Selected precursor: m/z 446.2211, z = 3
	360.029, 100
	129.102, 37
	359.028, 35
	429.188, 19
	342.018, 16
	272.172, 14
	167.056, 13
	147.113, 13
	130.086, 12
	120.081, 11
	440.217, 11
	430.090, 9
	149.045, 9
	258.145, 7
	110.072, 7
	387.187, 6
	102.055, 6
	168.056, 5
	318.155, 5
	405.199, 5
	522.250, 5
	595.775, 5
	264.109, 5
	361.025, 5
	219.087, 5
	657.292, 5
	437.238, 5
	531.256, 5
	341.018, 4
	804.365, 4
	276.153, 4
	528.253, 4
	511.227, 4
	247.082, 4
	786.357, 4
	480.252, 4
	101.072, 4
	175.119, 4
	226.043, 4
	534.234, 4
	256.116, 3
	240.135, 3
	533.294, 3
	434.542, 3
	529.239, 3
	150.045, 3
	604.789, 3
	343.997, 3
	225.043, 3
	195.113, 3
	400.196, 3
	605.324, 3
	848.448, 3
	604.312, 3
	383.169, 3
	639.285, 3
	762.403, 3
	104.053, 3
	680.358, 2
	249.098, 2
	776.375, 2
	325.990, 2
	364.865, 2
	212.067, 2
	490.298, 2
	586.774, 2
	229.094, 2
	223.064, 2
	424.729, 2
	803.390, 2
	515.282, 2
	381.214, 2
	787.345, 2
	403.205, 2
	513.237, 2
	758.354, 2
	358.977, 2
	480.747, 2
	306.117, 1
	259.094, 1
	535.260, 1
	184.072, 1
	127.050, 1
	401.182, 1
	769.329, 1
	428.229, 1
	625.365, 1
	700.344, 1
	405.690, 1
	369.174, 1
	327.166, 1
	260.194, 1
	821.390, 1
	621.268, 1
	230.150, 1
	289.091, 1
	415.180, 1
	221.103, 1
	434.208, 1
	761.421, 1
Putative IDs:
1. EDRQQFKEEK (near certain)
Elemental formula: C56H89N17O21
Calculated mass: 1335.6419 Da
Mass error: -0.3 ppm
Backbone bonds with an ion: 9 of 9
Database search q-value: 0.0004
Source protein: Integrin alpha-7 (Itga7, Q61738)
Residues: 1128-1137
Taxon: Mus musculus
Observed mass: 1335.641 Da
Fragment annotation: 101.072 (immonium Q), 102.055 (a(1)), 120.081 (immonium F), 129.102 (y(1)-H2O), 130.086 (y(1)-NH3), 147.113 (y(1)), 256.116 (b(4)-H2O++), 258.145 (y(2)-H2O), 276.153 (y(2)), 364.865 (y(8)+++), 383.169 (b(3)-H2O), 387.187 (y(3)-H2O), 400.196 (internal DRQ), 401.182 (b(3)), 403.205 (y(9)+++), 405.199 (y(3)), 440.217 (prec-H2O+++), 511.227 (b(4)-H2O), 515.282 (y(4)-H2O), 522.250 (b(8)-H2O++), 528.253 (internal DRQQ), 529.239 (b(4)), 531.256 (b(8)++), 533.294 (y(4)), 586.774 (b(9)-H2O++), 595.775 (b(9)++), 604.312 (y(9)++), 639.285 (b(5)-H2O), 657.292 (b(5)), 680.358 (y(5)), 776.375 (a(6)), 786.357 (b(6)-H2O), 787.345 (b(6)-NH3), 804.365 (b(6))

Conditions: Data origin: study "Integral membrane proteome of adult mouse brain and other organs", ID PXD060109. The sample originates from Mus musculus. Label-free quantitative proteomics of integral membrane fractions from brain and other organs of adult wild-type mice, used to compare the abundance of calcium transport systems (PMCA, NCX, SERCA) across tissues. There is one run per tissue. Experimental condition: genotype: wild type; material: heart; extract: integral membrane fraction (carbonate-extracted); time: adult. The peptides result from digestion with trypsin.